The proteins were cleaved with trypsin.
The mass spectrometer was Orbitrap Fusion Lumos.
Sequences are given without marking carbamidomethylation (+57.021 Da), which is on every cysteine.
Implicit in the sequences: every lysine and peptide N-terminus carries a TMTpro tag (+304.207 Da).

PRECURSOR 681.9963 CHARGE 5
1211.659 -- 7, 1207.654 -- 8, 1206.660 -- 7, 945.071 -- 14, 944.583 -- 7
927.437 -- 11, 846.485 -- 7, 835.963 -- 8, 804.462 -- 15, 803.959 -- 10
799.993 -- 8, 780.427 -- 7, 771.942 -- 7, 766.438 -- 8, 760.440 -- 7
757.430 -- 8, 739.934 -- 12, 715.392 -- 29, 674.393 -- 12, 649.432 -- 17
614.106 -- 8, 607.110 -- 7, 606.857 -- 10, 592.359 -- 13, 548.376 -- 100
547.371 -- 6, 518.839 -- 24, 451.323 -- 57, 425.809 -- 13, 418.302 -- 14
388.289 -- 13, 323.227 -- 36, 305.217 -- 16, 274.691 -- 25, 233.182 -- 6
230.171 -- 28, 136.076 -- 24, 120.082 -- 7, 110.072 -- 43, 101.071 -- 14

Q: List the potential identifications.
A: LKGEM[+15.9949]MDLQHGSLFLKTPK, probability 0.85

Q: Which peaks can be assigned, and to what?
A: 451.323 = y1+ +K, 548.376 = y2+ +P, 274.691 = y2++, 649.432 = y3+ +T, 418.302 = b1+ +L, 425.809 = b2++ +K, 518.839 = b4++ +GE, 592.359 = b5++ +M[+15.9949], 715.392 = b7++ +MD, 771.942 = b8++ +L, 835.963 = b9++ +Q, 101.071 = imm. Q, 110.072 = imm. H, 120.082 = imm. F, 305.217 = intact tag

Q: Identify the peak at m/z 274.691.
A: At m/z 274.691: y2++, corresponding to the last 2 residues (PK), charge 2+.

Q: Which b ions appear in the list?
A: b1, b2, b4, b5, b7, b8 and b9.

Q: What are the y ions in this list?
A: y1, y2 and y3.